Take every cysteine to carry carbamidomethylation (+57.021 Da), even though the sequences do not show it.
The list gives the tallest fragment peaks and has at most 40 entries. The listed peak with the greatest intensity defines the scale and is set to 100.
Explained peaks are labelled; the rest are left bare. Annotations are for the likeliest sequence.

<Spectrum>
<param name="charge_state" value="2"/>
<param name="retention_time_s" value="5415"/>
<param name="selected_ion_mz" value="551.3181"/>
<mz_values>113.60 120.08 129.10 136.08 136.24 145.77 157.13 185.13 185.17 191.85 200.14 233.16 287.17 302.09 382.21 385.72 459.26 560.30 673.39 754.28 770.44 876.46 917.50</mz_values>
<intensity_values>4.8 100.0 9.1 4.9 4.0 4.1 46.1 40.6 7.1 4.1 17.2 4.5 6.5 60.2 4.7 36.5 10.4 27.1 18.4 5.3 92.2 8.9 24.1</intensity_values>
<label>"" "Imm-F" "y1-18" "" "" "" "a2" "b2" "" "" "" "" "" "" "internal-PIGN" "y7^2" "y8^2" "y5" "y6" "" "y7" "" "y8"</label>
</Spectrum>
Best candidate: ALFPIGNLEK
Posterior probability: 0.90
Modified residues: none
Molecular formula: C52H84N12O14
Calculated mass: 1100.6230 Da
Share of listed intensity explained: 76%
Bond coverage: 4 of 9

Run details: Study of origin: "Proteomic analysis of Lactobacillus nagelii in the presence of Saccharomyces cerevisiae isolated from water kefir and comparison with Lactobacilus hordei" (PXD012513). The sample: organism: Liquorilactobacillus hordei; strain: TMW 1.1822; material: whole culture cells; treatment: none (single culture); time: 10 hour; medium: water kefir medium. Proteins were digested with trypsin. Instrument used: Q Exactive HF. Fragmentation used: HCD.